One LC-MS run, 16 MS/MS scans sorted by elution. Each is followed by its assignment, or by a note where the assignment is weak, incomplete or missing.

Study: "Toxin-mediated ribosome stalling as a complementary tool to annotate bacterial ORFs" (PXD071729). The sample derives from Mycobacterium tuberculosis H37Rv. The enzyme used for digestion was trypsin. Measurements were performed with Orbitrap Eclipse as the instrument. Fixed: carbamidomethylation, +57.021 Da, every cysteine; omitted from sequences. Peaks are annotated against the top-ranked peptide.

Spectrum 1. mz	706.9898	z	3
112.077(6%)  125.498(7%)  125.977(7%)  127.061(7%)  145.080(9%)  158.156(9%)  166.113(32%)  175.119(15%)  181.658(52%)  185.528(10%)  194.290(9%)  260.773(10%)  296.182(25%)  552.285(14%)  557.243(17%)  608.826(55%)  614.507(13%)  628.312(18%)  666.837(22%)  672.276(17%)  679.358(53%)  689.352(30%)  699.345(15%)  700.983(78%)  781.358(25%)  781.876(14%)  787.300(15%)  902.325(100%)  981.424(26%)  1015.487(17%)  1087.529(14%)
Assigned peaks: 166.113: y2++; 175.119: y1; 552.285: y11++; 557.243: b7; 608.826: y12++; 628.312: y5-NH3; 672.276: b8; 699.345: y6-NH3; 700.983: precursor-NH3+++; 781.358: y15++; 787.300: b9; 902.325: b10; 981.424: y21++; 1015.487: y10-NH3
Suggested sequence: RGGGGGDDDDIAGSTAAGQERR picked at isotope +1
How sure: fairly high, 90%
Alternative assignments: none
Molecular formula: C80H132N32O36
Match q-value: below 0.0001
Taxon: Mycobacterium tuberculosis

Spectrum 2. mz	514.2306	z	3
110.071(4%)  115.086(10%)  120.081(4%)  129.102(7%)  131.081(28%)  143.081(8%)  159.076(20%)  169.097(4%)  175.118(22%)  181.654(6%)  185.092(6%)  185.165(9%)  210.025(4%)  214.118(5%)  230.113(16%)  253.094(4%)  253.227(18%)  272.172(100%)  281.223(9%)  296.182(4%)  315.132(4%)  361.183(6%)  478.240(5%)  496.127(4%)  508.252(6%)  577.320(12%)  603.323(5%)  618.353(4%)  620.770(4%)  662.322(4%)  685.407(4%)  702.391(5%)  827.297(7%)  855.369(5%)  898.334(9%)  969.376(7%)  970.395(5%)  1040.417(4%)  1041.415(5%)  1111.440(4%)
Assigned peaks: 110.071: Imm-H; 115.086: internal AA-CO; 131.081: a2; 143.081: internal AA; 159.076: b2; 175.118: y1; 214.118: internal AAA; 230.113: b3; 253.094: internal HD; 272.172: y2; 315.132: internal AGAD; 620.770: y11++; 855.369: y6; 970.395: y7
Suggested sequence: SAAAAAGADEW(ox)HDPR
How sure: medium, 65%
Alternative assignments: none

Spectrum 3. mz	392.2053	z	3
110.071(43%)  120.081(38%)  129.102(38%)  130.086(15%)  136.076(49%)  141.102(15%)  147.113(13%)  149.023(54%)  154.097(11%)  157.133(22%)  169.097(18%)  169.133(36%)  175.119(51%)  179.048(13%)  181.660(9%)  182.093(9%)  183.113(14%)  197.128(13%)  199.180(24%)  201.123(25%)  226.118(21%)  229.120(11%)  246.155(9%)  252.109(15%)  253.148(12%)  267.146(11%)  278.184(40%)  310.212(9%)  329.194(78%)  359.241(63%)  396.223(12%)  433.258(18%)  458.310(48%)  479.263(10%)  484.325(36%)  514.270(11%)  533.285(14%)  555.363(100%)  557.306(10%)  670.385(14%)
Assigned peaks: 110.071: Imm-H; 120.081: Imm-F; 129.102: y1-H2O; 130.086: y1-NH3; 136.076: Imm-Y; 141.102: a2; 147.113: y1; 169.097: b2; 267.146: b5++; 396.223: b4; 479.263: y4; 533.285: b5
Suggested sequence: PAINHYFANK
How sure: medium, 70%
Alternative assignments: none

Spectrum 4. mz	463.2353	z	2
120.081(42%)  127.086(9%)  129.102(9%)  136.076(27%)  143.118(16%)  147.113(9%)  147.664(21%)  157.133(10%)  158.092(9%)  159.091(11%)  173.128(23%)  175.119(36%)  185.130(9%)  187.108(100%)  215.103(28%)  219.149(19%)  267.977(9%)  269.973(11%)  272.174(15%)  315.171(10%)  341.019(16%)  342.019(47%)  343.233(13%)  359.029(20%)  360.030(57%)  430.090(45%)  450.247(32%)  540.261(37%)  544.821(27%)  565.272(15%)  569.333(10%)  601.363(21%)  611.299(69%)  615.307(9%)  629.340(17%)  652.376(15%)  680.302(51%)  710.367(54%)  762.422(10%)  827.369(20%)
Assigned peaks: 136.076: Imm-Y; 158.092: y1-NH3; 175.119: y1; 187.108: a2; 215.103: b2; 540.261: y4; 611.299: y5; 710.367: y6
Suggested sequence: DVVAAYMR picked at isotope +1
How sure: high, 98%
Alternative assignments: none
Molecular formula: C40H65N11O12S
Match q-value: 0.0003
Taxon: Mycobacterium tuberculosis

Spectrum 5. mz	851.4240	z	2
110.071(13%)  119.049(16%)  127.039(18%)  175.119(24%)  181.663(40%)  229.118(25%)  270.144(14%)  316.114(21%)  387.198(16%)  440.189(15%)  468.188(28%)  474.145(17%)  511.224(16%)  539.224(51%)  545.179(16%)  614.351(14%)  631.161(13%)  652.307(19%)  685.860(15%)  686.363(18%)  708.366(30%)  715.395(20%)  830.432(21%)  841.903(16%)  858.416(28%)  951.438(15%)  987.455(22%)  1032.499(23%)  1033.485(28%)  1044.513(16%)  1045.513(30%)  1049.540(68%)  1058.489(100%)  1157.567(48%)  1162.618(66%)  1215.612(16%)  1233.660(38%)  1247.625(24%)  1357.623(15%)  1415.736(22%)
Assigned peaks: 110.071: Imm-H; 175.119: y1; 440.189: a4; 468.188: b4; 511.224: a5; 539.224: b5; 652.307: b6; 685.860: y13++; 686.363: y13++ isotope; 841.903: precursor-H2O++; 1032.499: y10-NH3; 1049.540: y10; 1162.618: y11; 1233.660: y12
Suggested sequence: SNEHAISCVSAGSILR picked at isotope +1
How sure: fairly high, 90%
Alternative assignments: none
Molecular formula: C69H117N23O25S
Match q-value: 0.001
Taxon: Mycobacterium tuberculosis

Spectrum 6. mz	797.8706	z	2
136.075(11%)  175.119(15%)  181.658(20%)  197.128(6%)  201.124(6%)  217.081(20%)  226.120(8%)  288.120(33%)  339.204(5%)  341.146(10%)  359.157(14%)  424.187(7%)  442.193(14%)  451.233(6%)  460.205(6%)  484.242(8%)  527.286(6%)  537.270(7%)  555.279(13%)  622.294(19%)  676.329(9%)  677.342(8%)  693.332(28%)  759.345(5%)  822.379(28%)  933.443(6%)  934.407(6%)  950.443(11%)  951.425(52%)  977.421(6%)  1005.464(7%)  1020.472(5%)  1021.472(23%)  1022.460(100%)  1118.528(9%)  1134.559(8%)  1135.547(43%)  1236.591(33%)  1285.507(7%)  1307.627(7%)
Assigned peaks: 175.119: y1; 217.081: b2; 288.120: b3; 341.146: b4-H2O; 359.157: b4; 442.193: b5-H2O; 451.233: y3; 460.205: b5; 555.279: b6-H2O; 622.294: y5; 693.332: y6; 822.379: y7; 934.407: y8-NH3; 951.425: y8; 1022.460: y9; 1118.528: y10-NH3; 1135.547: y10; 1236.591: y11; 1307.627: y12
Suggested sequence: TDAATLAQ(deam)EAGNFER
How sure: high, 98%
Alternative assignments: none
Molecular formula: C66H103N19O27
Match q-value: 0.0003
Taxon: Mycobacterium tuberculosis

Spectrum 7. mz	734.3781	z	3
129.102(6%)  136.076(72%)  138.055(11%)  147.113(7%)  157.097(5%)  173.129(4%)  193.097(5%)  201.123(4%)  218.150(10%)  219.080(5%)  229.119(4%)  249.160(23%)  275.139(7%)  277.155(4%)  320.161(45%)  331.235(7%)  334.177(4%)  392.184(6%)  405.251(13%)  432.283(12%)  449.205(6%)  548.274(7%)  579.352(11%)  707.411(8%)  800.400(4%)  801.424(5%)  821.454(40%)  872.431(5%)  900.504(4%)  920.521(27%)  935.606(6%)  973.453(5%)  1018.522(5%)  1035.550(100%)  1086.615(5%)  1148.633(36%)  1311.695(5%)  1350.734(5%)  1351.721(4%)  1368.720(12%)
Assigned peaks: no assignments
Suggested sequence: none found

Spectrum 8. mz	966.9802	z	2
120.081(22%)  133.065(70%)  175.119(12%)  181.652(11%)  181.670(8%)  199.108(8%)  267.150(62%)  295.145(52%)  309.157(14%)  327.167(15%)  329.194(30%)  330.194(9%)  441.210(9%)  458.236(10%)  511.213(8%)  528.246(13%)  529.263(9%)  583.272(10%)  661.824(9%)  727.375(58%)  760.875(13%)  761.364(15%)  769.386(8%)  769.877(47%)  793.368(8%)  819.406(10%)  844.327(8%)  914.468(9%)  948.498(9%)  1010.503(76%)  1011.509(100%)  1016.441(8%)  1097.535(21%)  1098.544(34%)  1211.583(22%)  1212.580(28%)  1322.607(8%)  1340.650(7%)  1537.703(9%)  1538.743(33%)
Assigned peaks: 120.081: Imm-F; 175.119: y1; 199.108: internal PT; 267.150: a2; 295.145: b2; 309.157: internal PTQ-H2O; 327.167: internal PTQ; 329.194: y3; 441.210: y4-NH3; 458.236: y4; 528.246: internal PTQNS; 727.375: y7; 1010.503: y9; 1011.509: y9 isotope; 1097.535: y10; 1098.544: y10 isotope; 1211.583: y11; 1212.580: y11 isotope; 1322.607: y12-NH3
Suggested sequence: FFVPTQNSPWPTAEGPR picked at isotope +2
How sure: fairly high, 95%
Alternative assignments: none
Molecular formula: C90H127N23O25
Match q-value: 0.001
Taxon: Mycobacterium tuberculosis

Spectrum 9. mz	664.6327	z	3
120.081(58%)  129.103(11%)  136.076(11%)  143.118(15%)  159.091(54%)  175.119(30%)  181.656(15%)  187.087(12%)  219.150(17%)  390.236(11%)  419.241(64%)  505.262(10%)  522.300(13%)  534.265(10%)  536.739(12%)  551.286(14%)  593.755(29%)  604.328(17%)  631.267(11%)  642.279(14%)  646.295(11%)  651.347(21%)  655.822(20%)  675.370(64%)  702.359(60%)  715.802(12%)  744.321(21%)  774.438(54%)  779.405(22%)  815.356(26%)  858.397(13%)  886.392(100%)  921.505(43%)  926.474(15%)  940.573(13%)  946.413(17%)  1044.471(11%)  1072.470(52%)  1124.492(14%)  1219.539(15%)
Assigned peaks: 120.081: Imm-F; 129.103: a2; 175.119: y1; 419.241: y3; 534.265: y4; 631.267: y10++; 702.359: y6; 946.413: y16++; 1124.492: y9
Suggested sequence: VGLEMEAHCFDPADPFR picked at isotope +1
How sure: fairly high, 90%
Alternative assignments: none
Molecular formula: C87H127N23O27S2
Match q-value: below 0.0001
Taxon: Mycobacterium tuberculosis

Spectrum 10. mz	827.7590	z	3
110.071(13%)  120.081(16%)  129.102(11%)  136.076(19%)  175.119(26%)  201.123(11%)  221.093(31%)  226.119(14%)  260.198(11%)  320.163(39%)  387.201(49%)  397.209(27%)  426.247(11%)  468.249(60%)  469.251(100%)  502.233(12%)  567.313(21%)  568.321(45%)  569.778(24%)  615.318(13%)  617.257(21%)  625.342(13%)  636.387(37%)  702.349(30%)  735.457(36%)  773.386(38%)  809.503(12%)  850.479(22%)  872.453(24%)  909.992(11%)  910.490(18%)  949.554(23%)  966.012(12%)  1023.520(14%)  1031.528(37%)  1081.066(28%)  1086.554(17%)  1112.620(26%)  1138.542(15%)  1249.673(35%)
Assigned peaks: 110.071: Imm-H; 136.076: Imm-Y; 175.119: y1; 221.093: b2; 320.163: b3; 426.247: y4; 625.342: y11++; 636.387: y6; 735.457: y7; 850.479: y8; 909.992: y16++; 910.490: y16++ isotope; 949.554: y9; 1031.528: y18++; 1081.066: y19++; 1112.620: y10; 1249.673: y11
Suggested sequence: YGVVDQNNELVHYVDVPLPGPR picked at isotope +1
How sure: high, 99%
Alternative assignments: none
Molecular formula: C112H170N30O34
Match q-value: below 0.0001
Taxon: Mycobacterium tuberculosis

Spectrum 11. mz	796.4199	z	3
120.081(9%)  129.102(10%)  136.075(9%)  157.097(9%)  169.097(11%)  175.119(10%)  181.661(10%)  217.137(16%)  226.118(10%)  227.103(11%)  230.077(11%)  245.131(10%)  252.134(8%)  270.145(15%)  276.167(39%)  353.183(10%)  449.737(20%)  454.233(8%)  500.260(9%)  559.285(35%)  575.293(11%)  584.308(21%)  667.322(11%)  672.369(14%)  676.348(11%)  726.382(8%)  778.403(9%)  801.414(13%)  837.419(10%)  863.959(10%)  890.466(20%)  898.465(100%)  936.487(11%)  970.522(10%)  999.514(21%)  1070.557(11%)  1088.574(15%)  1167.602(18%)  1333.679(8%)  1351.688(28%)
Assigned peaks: 129.102: internal GV-CO; 136.075: Imm-Y; 157.097: internal GV; 169.097: internal PA; 175.119: y1; 217.137: a2; 227.103: internal PE; 245.131: b2; 252.134: internal PAT-H2O; 270.145: internal PAT; 276.167: y2; 353.183: internal PSPA; 449.737: y8++; 454.233: internal PSPAT; 500.260: y9++; 559.285: y5; 584.308: y11++; 672.369: y6; 676.348: y13++; 801.414: y7; 837.419: b8; 898.465: y8; 936.487: b9; 999.514: y9; 1070.557: y10; 1167.602: y11; 1333.679: y13-H2O; 1351.688: y13
Suggested sequence: MIASTYLGVVPSPATPELPADTR picked at isotope +1
How sure: high, 99%
Alternative assignments: none
Molecular formula: C106H172N26O34S
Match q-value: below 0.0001
Taxon: Mycobacterium tuberculosis

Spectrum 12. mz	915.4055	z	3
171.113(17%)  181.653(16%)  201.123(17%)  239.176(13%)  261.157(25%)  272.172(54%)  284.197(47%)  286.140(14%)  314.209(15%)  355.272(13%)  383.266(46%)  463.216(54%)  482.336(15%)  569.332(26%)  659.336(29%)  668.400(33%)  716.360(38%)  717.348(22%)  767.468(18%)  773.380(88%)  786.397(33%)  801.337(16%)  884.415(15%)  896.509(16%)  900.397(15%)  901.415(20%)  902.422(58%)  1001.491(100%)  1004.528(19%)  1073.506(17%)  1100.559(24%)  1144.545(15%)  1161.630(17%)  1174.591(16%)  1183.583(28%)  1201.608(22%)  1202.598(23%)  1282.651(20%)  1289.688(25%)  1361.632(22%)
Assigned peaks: no assignments
Suggested sequence: unidentified

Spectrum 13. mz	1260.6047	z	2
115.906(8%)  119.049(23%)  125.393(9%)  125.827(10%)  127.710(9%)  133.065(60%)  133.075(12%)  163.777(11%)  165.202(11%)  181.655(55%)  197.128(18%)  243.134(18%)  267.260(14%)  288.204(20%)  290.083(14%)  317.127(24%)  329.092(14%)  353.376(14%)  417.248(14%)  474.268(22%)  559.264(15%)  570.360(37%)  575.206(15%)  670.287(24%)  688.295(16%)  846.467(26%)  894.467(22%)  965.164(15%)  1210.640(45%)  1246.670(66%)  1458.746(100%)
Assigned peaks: 243.134: b2; 288.204: y2; 290.083: internal EC; 317.127: internal CGV; 417.248: y3; 474.268: y4; 670.287: b6-H2O; 688.295: b6; 846.467: y8; 1246.670: y12; 1458.746: y14
Suggested sequence: ELECGVLEMPDGTLEASTLGEIR picked at isotope +1
How sure: fairly high, 90%
Alternative assignments: none
Molecular formula: C105H175N27O40S2
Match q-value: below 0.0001
Taxon: Mycobacterium tuberculosis

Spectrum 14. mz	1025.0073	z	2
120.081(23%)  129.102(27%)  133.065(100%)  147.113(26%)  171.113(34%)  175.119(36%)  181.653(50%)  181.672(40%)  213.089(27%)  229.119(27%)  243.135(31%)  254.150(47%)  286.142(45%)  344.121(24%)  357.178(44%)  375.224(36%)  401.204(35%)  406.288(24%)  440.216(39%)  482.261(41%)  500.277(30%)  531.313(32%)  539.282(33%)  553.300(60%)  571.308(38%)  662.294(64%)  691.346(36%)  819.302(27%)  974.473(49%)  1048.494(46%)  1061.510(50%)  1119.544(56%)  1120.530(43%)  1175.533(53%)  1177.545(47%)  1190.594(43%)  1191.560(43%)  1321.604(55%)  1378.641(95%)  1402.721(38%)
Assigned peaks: 129.102: y1-H2O; 147.113: y1; 171.113: b2; 254.150: b3-H2O; 286.142: internal DAV; 375.224: y3; 401.204: internal ATID; 482.261: b5-H2O; 500.277: b5; 531.313: y5; 553.300: b6-H2O; 571.308: b6; 691.346: y6; 1048.494: y9; 1119.544: y10; 1190.594: y11; 1321.604: y12; 1378.641: y13
Suggested sequence: VATIDAVGMAADELCGVVEK picked at isotope +1
How sure: high, 99%
Alternative assignments: none
Molecular formula: C86H146N22O31S2
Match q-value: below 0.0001
Taxon: Mycobacterium tuberculosis

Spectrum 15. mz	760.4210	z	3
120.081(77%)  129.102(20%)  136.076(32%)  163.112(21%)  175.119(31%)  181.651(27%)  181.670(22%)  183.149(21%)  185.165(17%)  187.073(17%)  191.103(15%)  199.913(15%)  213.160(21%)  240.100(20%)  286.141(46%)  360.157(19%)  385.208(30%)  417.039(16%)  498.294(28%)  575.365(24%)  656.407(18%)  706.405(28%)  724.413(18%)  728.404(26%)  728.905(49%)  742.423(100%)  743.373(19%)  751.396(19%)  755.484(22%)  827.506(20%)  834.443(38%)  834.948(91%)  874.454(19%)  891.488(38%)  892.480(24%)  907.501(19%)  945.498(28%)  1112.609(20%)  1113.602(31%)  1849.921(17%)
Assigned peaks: 120.081: Imm-F; 129.102: y1-H2O; 187.073: b2; 286.141: b3; 360.157: internal PDF; 385.208: b4; 498.294: b5; 728.404: y12++; 728.905: y12++ isotope; 834.443: y14++; 834.948: y14++ isotope; 1112.609: y9
Suggested sequence: DAVVLLPDFPVPDLRNELQK picked at isotope +1
How sure: fairly high, 90%
Alternative assignments: none
Molecular formula: C104H168N26O31
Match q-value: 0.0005
Taxon: Mycobacterium tuberculosis

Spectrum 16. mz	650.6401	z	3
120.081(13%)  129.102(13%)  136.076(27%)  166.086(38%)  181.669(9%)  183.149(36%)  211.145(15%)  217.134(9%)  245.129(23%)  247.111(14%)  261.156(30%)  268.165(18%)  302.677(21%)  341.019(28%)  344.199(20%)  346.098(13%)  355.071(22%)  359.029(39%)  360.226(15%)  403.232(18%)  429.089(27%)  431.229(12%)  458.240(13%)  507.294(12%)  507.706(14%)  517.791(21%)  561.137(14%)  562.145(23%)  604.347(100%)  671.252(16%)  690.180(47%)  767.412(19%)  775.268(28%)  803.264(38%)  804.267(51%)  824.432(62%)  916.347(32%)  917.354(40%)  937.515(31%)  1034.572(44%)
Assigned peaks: 120.081: Imm-F; 129.102: y1-H2O; 136.076: Imm-Y; 183.149: internal LP-CO; 211.145: internal LP; 217.134: internal PF-CO; 245.129: internal PF; 247.111: b2; 261.156: y2; 268.165: internal PLG; 302.677: y5++; 344.199: internal PFV; 360.226: y3; 431.229: internal PLGY; 458.240: internal PFVN; 507.294: y4; 517.791: y9++; 604.347: y5; 690.180: b5; 767.412: y6; 775.268: a6; 803.264: b6; 824.432: y7; 916.347: b7; 937.515: y8; 1034.572: y9
Suggested sequence: VM(ox)FNELLPLGYPFVNK, carrying an iron(III) ion in place of three protons (+52.911 Da) at an undetermined site
How sure: fairly high, 90%
Alternative assignments: none
Taxon: Mycobacterium tuberculosis